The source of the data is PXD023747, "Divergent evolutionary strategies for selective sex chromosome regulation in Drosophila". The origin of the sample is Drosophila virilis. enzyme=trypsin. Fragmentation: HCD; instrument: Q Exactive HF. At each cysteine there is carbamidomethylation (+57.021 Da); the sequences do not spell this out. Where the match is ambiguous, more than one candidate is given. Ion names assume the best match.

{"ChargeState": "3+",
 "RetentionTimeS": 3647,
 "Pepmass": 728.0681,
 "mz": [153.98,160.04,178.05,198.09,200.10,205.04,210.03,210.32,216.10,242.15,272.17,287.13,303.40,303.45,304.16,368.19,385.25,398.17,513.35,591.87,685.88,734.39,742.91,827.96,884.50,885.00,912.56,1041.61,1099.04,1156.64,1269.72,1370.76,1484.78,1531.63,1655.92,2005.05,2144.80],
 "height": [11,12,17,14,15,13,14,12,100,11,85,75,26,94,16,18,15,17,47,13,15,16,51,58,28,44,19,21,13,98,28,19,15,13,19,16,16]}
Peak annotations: y2 272.17, y3 385.25, y4 513.35, y8 912.56, y9 1041.61, y10 1156.64, y11 1269.72, y12 1370.76, y12^2 685.88, y13^2 742.91, y15^2 827.96, y16^2 884.50, b2 216.10, b3 287.13, y13-NH3^2 734.39, b2-H2O 198.09, b4-NH3 398.17, internal AQ 200.10, internal QL 242.15, y16^2 13C 885.00
Proposed sequence: TNAQLGLNTIDENATIKIPR
P(correct): 99%
PTMs: none | Formula: C93H160N28O32 | Theoretical neutral mass: 2181.1753 Da | Precursor mass error: +3.3 ppm | Explained intensity: 70% | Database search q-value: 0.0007 | Organism: Drosophila virilis | Measured neutral mass: 2181.182 Da